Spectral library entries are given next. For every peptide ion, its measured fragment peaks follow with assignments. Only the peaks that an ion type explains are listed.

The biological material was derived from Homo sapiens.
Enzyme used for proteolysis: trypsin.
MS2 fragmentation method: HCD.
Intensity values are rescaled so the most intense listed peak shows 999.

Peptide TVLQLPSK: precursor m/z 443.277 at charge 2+
129.103 , 77 y(1)-H2O
130.087 , 17 y(1)-NH3
147.114 , 37 y(1)
173.129 , 999 a(2)
201.124 , 255 b(2)
216.135 , 18 y(2)-H2O
234.146 , 64 y(2)
242.151 , 157 internal LQ
313.187 , 53 y(3)-H2O
331.199 , 627 y(3)
343.217 , 28 y(6)++
355.235 , 38 internal LQL
554.333 , 25 y(5)-H2O
555.318 , 69 y(5)-NH3
572.343 , 108 y(5)
685.428 , 670 y(6)
784.494 , 38 y(7)
Conf.: 99%

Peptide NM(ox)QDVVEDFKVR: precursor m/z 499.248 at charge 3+
120.082 , 157 immonium F
175.120 , 501 y(1)
187.109 , 130 internal DV-CO
198.089 , 78 b(2)-CH4SO
201.123 , 107 internal VE-CO
215.103 , 110 internal DV
229.119 , 71 internal VE
262.088 , 330 b(2)
274.190 , 310 y(2)
275.180 , 720 y(4)++
332.695 , 120 y(5)++
388.214 , 142 y(6)-H2O++
397.216 , 270 y(6)++
402.283 , 334 y(3)
446.751 , 556 y(7)++
496.288 , 138 y(8)++
505.172 , 138 b(4)
549.355 , 302 y(4)
553.799 , 798 y(9)++
608.822 , 332 y(10)-H2O++
609.315 , 600 y(10)-NH3++
664.380 , 377 y(5)
775.416 , 108 y(6)-H2O
793.425 , 999 y(6)
892.494 , 409 y(7)
Conf.: 99%

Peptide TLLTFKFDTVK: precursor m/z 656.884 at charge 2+
120.082 , 159 immonium F
129.103 , 237 y(1)-H2O
130.087 , 144 y(1)-NH3
147.114 , 230 y(1)
173.129 , 45 internal TV-CO
187.145 , 999 a(2)
201.124 , 33 internal TV
215.140 , 686 b(2)
246.182 , 87 y(2)
276.172 , 48 internal FK
328.224 , 86 b(3)
347.230 , 136 y(3)
429.275 , 68 b(4)
442.749 , 53 y(7)++
462.258 , 84 y(4)
493.272 , 134 y(8)++
538.267 , 37 internal FKFD
540.811 , 78 y(9)-H2O++
549.816 , 359 y(9)++
591.317 , 82 y(5)-H2O
606.359 , 64 y(10)++
609.327 , 177 y(5)
647.877 , 70 precursor-H2O++
737.423 , 185 y(6)
884.491 , 305 y(7)
966.536 , 63 b(8)
967.522 , 73 y(8)-H2O
985.538 , 528 y(8)
1067.578 , 35 b(9)
1068.589 , 40 b(9) 13C
1080.610 , 65 y(9)-H2O
1098.629 , 399 y(9)
Conf.: 99%